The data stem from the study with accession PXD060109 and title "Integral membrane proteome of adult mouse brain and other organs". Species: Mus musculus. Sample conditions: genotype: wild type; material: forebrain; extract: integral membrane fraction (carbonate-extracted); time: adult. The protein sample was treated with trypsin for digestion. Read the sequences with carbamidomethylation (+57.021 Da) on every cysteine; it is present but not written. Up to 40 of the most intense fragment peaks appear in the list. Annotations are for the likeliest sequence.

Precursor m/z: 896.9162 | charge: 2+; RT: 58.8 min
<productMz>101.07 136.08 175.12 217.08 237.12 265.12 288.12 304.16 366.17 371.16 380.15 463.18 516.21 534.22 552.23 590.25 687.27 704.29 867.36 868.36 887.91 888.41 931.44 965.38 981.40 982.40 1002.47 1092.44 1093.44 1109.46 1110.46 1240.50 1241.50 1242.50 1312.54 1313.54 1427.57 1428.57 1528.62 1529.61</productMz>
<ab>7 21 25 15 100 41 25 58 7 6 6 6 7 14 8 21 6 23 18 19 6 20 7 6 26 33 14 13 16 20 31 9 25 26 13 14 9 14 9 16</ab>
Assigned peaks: 175.12: y_1 +R, 931.44: y_7, 1002.47: y_8 +A, 534.22: b_4, 516.21: b_4-18, 101.07: a_1, 887.91: parent-18(2+), 888.41: parent-17(2+)
Suggested sequence: QFEEEKANWEAQQR
P(correct): 90%
PTMs: none | Elemental formula: C77H113N23O27 | Theoretical neutral mass: 1791.8176 Da | Bond coverage: 4 of 13 | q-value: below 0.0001 | Protein match: Septin-7 (Septin7, O55131) | Location: 402-415 | Organism: Mus musculus | Precursor neutral mass: 1791.818 Da | Order taken from the database: Q1-E4, E5-K6, N8-Q13
Probable co-eluting peptide: TYTDAMQNYNGNDER, charge 2, m/z 896.37; its peaks: 265.12: b_2, 304.16: y_2, 366.17: b_3, 552.23: b_5, 590.25: y_5, 704.29: y_6, 867.36: y_7, 981.40: y_8, 1109.46: y_9, 1240.50: y_10